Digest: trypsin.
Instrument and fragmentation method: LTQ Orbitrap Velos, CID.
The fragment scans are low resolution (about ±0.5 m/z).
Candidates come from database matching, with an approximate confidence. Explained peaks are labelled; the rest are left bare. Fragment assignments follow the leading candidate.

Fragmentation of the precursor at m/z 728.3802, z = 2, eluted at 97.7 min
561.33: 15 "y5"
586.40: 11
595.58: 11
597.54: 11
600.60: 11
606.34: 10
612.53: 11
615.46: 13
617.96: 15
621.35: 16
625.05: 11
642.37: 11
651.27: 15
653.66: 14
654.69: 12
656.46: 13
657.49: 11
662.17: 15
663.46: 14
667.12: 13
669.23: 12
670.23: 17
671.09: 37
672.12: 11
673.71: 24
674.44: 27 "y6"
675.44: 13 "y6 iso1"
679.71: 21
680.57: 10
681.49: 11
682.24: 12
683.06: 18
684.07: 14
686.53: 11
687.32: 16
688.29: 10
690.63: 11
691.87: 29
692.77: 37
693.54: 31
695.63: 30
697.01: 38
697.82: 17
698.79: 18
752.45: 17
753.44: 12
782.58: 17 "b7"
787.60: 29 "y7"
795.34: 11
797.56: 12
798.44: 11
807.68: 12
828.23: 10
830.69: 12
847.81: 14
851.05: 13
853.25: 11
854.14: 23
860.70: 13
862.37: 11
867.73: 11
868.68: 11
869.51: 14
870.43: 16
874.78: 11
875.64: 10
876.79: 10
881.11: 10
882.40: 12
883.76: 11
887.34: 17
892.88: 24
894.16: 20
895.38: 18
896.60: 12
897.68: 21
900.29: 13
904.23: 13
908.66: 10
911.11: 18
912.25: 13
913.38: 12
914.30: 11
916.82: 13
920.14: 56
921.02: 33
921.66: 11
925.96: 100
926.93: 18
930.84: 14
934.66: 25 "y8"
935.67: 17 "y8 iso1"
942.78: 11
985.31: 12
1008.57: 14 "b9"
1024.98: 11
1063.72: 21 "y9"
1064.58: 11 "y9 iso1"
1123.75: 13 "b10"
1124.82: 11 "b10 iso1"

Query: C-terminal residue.
Lysine, K.

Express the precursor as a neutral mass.
Take the m/z, subtract 1.00728, multiply what remains by 2, and you get 1454.746 Da.

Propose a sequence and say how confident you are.
PGTHEFLLLDEGK (prob. 0.99)

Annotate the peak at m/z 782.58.
Ion: b7. m/z: 782.58. Corresponds to the first 7 residues (PGTHEFL), charge 1+.

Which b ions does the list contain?
b7, b9 and b10.

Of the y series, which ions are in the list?
y5, y6, y7, y8 and y9.

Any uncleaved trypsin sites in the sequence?
No missed sites.